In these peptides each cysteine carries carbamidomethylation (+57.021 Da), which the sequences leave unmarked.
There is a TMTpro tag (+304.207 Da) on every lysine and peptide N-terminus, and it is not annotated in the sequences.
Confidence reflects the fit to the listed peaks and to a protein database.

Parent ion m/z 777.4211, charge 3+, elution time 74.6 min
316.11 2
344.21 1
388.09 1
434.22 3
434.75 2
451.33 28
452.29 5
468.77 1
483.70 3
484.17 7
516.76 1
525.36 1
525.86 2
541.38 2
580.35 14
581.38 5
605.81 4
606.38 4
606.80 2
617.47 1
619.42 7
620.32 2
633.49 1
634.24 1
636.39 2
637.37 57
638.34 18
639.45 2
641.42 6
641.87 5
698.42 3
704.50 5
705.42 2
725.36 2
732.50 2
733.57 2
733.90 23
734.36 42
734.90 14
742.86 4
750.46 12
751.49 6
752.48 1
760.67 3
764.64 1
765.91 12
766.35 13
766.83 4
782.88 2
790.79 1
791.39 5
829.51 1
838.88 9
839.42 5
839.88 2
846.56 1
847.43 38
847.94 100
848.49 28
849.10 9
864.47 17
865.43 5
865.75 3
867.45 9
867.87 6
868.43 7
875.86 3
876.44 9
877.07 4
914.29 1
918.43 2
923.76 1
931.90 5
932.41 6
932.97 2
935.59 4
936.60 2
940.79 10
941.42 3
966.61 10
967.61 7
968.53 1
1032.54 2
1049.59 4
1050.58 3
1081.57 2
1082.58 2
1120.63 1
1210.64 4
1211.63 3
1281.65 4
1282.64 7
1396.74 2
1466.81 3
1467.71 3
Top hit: TVQAYVDEANANLGEK
Estimated probability: 99%
Molecular formula: C89[13C]14H166N22[15N]4O34 | Calculated monoisotopic mass: 2329.2411 Da | Mass error: +0.2 ppm | From protein: Elongation factor Ts (tsf, A0A291QGI1) | Protein's organism: Streptomyces formicae
Interpreted peaks:
451.33,y1
452.29,y1+i
580.35,y2
581.38,y2+i
605.81,b8²⁺
619.42,y3-H2O
620.32,y3-H2O+i
637.37,y3
638.34,y3+i
641.42,b9²⁺
698.42,b10²⁺
704.50,b4
705.42,b4+i
734.36,b11²⁺
750.46,y4
751.49,y4+i
838.88,b13-H2O²⁺ or b13-NH3²⁺
847.94,b13²⁺
864.47,y5
865.43,y5+i
867.45,b5
876.44,b14²⁺
935.59,y6
936.60,y6+i
940.79,b15²⁺
966.61,b6
967.61,b6+i
1032.54,y7-NH3
1049.59,y7
1050.58,y7+i
1120.63,y8
1210.64,b8
1211.63,b8+i
1281.65,b9
1466.81,b11

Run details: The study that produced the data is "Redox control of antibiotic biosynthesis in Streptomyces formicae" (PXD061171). Origin (species): Streptomyces formicae. Experimental condition: material: whole-cell biomass; medium: SFM agar; time: 5 days growth. Protease used: trypsin. Instrument: Orbitrap Eclipse; fragmentation: CID. Low-resolution MS/MS; allow 0.5 m/z on fragment masses.